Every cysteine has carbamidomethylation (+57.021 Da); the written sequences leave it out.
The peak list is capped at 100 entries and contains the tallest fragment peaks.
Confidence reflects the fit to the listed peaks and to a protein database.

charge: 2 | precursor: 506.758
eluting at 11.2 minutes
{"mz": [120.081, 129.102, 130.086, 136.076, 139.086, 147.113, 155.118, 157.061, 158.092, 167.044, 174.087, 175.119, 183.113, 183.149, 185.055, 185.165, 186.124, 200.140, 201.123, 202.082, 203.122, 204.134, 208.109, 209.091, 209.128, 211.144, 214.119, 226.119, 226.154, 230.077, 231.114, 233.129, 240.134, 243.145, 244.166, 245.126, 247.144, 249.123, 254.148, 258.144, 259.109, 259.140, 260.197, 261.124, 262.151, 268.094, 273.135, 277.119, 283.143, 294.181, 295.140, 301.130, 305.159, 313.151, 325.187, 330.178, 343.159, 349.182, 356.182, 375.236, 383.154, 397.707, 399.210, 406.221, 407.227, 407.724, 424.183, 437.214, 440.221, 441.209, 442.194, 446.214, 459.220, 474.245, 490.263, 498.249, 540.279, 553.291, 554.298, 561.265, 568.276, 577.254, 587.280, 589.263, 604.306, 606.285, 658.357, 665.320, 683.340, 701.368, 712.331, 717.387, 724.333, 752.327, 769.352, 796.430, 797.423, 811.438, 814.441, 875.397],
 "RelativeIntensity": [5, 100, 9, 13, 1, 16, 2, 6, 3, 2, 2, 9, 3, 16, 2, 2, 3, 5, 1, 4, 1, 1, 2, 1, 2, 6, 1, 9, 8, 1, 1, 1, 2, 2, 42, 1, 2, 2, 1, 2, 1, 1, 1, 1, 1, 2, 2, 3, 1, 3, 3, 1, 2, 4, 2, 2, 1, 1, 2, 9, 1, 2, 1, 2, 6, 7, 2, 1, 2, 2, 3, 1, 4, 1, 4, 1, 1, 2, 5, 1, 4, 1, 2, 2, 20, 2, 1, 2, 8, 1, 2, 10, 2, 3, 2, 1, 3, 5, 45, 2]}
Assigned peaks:
| m/z | ion |
|---|---|
| 147.11 | y1 +K |
| 244.17 | y2 +P |
| 407.23 | y3 +Y |
| 554.30 | y4 +F |
| 683.34 | y5 +E |
| 811.44 | y6 +K |
| 406.22 | y6 2+ |
| 202.08 | b2 +SN |
| 330.18 | b3 +K |
| 459.22 | b4 +E |
| 606.29 | b5 +F |
| 769.35 | b6 +Y |
| 129.10 | y1-H2O |
| 130.09 | y1-NH3 |
| 226.15 | y2-H2O |
| 397.71 | y6-NH3 2+ |
| 185.06 | b2-NH3 |
| 313.15 | b3-NH3 |
| 441.21 | b4-H2O |
| 442.19 | b4-NH3 |
| 589.26 | b5-NH3 |
| 752.33 | b6-NH3 |
| 174.09 | a2 |
| 498.25 | prec-NH3 2+ |
| 568.28 | int. KEFY |
| 120.08 | F immonium |
| 136.08 | Y immonium |
Ranking: {"SNKEFYPK": 0.99}
Modifications: none
Elemental formula: C47H69N11O14
Theoretical neutral mass: 1011.5025 Da
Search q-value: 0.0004
Observed mass: 1011.501 Da

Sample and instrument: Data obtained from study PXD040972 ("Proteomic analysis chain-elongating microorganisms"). A chain-elongating enrichment culture dominated by Clostridium kluyveri was grown in batch bioreactors with ethanol as the only substrate (or with added acetate or butyrate) to test whether the catabolic stoichiometry shifts, for example to direct ethanol-to-hexanoate conversion. Whole-cell shotgun proteomics compared biomass from the inoculum with samples taken at the start of later metabolic phases of the ethanol-only batch, each injected in technical replicate. The sample: organism: Clostridium kluyveri-dominated enrichment culture; material: cell pellet; medium: mineral medium. Protein cleavage by trypsin. Instrument: Q Exactive, HCD.